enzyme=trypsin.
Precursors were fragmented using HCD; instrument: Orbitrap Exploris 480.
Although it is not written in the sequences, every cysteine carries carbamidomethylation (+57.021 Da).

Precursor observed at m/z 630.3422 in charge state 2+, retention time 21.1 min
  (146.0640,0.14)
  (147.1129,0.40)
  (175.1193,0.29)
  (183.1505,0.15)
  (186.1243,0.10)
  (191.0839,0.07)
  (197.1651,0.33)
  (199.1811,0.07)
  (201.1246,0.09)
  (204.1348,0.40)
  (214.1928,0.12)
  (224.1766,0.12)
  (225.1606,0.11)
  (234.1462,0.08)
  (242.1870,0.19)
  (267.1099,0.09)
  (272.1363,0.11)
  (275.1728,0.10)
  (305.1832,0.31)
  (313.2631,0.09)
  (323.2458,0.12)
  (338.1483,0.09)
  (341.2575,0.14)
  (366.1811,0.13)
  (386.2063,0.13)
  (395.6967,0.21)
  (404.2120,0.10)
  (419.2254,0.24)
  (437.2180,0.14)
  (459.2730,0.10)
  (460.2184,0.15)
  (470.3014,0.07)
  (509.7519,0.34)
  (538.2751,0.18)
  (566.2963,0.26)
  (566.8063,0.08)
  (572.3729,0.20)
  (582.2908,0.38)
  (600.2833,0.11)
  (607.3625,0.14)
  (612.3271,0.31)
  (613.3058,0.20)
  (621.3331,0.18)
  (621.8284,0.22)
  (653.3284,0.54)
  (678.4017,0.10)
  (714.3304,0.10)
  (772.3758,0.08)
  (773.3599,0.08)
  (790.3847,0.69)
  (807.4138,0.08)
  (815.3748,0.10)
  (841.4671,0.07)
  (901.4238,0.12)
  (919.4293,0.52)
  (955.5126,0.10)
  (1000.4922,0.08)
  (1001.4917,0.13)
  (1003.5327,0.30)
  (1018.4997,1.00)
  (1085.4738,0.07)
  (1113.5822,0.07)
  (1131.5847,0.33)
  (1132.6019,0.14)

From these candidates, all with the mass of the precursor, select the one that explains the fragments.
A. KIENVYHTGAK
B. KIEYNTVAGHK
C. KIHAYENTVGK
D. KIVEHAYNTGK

(D)
In terms of matched b and y ions, the counts are 8 for A, 7 for B, 8 for C and 22 for D.

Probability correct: 0.99
Assigned peaks: y1 = 147.1129 | y2 = 204.1348 | y3 = 305.1832 | y4 = 419.2254 | y5 = 582.2908 | y6 = 653.3284 | y7 = 790.3847 | y7^2 = 395.6967 | y8 = 919.4293 | y8^2 = 460.2184 | y9 = 1018.4997 | y9^2 = 509.7519 | y10 = 1131.5847 | y10^2 = 566.2963 | b2 = 242.1870 | b3 = 341.2575 | b4 = 470.3014 | b5 = 607.3625 | b6 = 678.4017 | b7 = 841.4671 | b8 = 955.5126 | b10 = 1113.5822 | y2-H2O = 186.1243 | y7-H2O = 772.3758 | y7-NH3 = 773.3599 | y8-H2O = 901.4238 | y9-H2O = 1000.4922 | b2-H2O = 224.1766 | b2-NH3 = 225.1606 | b3-H2O = 323.2458 | a2 = 214.1928 | a3 = 313.2631 | precursor-H2O^2 = 621.3331 | precursor-NH3^2 = 621.8284 | int. EH = 267.1099 | int. EHA = 338.1483 | int. VEH = 366.1811 | int. VEHA = 437.2180